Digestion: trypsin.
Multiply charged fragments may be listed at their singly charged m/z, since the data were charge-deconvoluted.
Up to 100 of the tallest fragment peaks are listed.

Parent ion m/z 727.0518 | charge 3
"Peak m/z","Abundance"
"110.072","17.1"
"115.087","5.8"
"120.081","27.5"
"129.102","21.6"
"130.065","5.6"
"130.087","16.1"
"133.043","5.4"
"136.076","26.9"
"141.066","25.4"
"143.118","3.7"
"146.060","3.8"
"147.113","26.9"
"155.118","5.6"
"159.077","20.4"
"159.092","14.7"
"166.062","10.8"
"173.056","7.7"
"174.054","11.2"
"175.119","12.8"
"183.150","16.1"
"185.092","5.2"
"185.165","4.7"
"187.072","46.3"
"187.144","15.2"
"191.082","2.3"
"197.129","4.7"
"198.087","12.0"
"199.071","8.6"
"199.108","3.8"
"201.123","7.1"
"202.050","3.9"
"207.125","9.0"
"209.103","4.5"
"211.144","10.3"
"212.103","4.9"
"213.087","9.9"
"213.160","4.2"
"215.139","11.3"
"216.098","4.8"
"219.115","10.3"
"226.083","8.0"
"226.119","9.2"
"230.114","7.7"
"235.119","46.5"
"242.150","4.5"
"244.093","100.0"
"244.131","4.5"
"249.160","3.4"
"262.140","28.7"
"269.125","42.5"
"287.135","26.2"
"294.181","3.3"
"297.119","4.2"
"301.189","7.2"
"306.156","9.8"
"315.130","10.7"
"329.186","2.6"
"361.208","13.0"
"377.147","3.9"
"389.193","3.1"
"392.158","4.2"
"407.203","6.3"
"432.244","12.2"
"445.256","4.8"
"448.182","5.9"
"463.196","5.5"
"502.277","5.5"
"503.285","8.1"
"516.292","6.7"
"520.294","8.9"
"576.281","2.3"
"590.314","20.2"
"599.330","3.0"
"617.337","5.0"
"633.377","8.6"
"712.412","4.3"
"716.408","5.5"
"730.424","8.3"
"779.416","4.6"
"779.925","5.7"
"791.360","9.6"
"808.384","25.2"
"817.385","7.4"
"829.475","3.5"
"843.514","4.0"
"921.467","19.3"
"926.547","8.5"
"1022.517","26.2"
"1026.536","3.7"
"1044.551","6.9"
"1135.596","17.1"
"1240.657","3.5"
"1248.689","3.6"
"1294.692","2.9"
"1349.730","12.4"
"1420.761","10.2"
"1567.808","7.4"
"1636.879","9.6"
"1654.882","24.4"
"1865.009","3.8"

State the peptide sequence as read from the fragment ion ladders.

The 3+ precursor at m/z 727.0518 corresponds to a neutral mass of 2178.134 Da.

In the y series, reading runs from the C-terminus and begins at water plus a proton (19.018):
y1 147.113: +128.095 = K
y2 262.140: +115.027 = D
y3 361.208: +99.068 = V
y4 432.244: +71.036 = A
y5 503.285: +71.041 = A
y6 590.314: +87.029 = S
y ion 808.384: +218.070 = a gap that could be A + M(+15.99), or M + S
y ion 921.467: +113.083 = L/I
y ion 1022.517: +101.050 = T
y ion 1135.596: +113.079 = L/I
y ion 1248.689: +113.093 = L/I
y ion 1349.730: +101.041 = T
y ion 1420.761: +71.031 = A
y ion 1654.882: +234.121 = a gap that could be H + P
y ion 1865.009: +210.127 = a gap that could be L/I + P
Whole peptide (MH+) minus the last y ion: 314.13 = a gap that could be Q + W

Reading from the N-terminal end, the b series starts at a proton (1.007):
b ion 187.072: +186.065 = a gap that could be W, or A + D, or E + G
b ion 244.093: +57.021 = G
b ion 315.130: +71.037 = A
b ion 1044.551: +729.421 = residues left unassigned

Reading, N- to C-terminus: [186.065 Da]GA[210.127 Da][234.121 Da]ATLLTL[218.070 Da]SAAVDK (unresolved stretches are given as masses). L is written for L/I.

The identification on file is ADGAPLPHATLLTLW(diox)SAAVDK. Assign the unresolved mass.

- AD: calculated 186.064, observed 186.065
- PL: calculated 210.137, observed 210.127
- PH: calculated 234.112, observed 234.121
- W(diox): calculated 218.069, observed 218.070
Peptide mass: 2178.132 Da (calculated).

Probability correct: 0.90
Labelled peaks: 110.072 immonium H, 129.102 y1-H2O, 130.087 y1-NH3, 147.113 y1, 159.077 a2, 159.092 immonium W, 173.056 int DG, 183.150 int PL-CO, 187.072 b2, 187.144 int TL-CO, 197.129 int TL-H2O, 207.125 int PH-CO, 209.103 int HA, 211.144 int PL, 212.103 int SAA-H2O, 215.139 int TL, 216.098 a3, 226.083 b3-H2O, 226.119 int GAP, 230.114 int SAA, 235.119 int PH, 242.150 int AAV, 244.093 b3, 244.131 y2-H2O, 262.140 y2, 287.135 a4, 297.119 b4-H2O, 306.156 int PHA, 315.130 b4, 361.208 y3, 377.147 int W(diox)SA, 407.203 int PHAT, 432.244 y4, 445.256 int PLPH, 448.182 int W(diox)SAA, 503.285 y5, 516.292 int PLPHA, 590.314 y6, 617.337 int PLPHAT, 779.416 y14²⁺, 791.360 y7-NH3, 808.384 y7, 921.467 y8, 1022.517 y9, 1026.536 b11-H2O, 1044.551 b11, 1135.596 y10, 1240.657 b13-H2O, 1248.689 y11, 1349.730 y12, 1420.761 y13, 1636.879 y15-H2O, 1654.882 y15, 1865.009 y17